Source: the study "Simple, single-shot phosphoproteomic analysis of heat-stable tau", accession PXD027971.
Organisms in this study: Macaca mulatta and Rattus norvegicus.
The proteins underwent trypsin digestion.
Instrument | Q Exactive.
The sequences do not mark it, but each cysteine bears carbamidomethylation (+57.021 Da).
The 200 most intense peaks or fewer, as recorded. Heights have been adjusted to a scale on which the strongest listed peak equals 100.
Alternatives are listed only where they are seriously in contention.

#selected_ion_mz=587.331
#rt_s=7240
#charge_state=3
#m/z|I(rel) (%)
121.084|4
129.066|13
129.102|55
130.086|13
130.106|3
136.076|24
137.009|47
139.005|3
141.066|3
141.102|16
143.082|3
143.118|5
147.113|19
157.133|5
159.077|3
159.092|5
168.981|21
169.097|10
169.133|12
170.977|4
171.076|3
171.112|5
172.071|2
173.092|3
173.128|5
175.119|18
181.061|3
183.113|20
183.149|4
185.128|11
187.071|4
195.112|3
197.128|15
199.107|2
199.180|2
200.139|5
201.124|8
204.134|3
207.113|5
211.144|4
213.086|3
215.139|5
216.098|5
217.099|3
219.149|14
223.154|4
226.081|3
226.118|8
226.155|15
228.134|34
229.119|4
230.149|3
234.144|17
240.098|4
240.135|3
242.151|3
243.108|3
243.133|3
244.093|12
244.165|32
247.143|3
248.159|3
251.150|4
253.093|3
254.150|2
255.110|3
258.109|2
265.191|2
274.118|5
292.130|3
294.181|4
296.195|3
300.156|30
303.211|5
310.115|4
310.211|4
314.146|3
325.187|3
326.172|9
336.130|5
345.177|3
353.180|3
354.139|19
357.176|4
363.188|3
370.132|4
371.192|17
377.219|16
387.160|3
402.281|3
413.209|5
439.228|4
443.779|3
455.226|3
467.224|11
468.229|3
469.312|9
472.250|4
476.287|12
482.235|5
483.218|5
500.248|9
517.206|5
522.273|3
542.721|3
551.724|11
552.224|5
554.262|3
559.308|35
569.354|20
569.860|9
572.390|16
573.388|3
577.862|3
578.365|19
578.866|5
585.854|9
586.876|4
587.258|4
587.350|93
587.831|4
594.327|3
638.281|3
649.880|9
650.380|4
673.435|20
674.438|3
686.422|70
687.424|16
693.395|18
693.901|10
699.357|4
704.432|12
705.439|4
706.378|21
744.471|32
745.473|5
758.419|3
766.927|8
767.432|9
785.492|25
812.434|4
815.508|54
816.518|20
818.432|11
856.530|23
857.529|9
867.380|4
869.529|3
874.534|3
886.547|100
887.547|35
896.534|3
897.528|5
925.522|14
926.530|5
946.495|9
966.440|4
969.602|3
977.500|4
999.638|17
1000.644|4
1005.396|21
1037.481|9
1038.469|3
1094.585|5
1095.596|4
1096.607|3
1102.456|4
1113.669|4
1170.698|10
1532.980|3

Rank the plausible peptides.
  GAVFSGAGNIAAATGLVKR (99%)

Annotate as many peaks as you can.
b2 129.07, y1 175.12, a3 200.14, internal SGA 216.10, b3 228.13, internal AGN 243.11, internal FSG-18 274.12, internal FSG 292.13, y2 303.21, y3 402.28, y9^2 443.78, y5 572.39, y5 13C 573.39, y14^2 649.88, y14^2 13C 650.38, y6 673.44, y6 13C 674.44, y15^2 693.40, y15^2 13C 693.90, y7 744.47, y7 13C 745.47, y16-17^2 758.42, y16^2 766.93, y16^2 13C 767.43, y8 815.51, y8 13C 816.52, y9 886.55, y9 13C 887.55, y10 999.64, y10 13C 1000.64, y11 1113.67, y12 1170.70

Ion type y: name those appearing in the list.
y1, y2, y3, y5, y6, y7, y8, y9, y10, y11, y12, y14, y15 and y16.

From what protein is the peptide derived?
Beta-synuclein (SNCB, F7H5W4, Macaca mulatta), residues 73 to 91 (not unique: other genes encoding it, 1).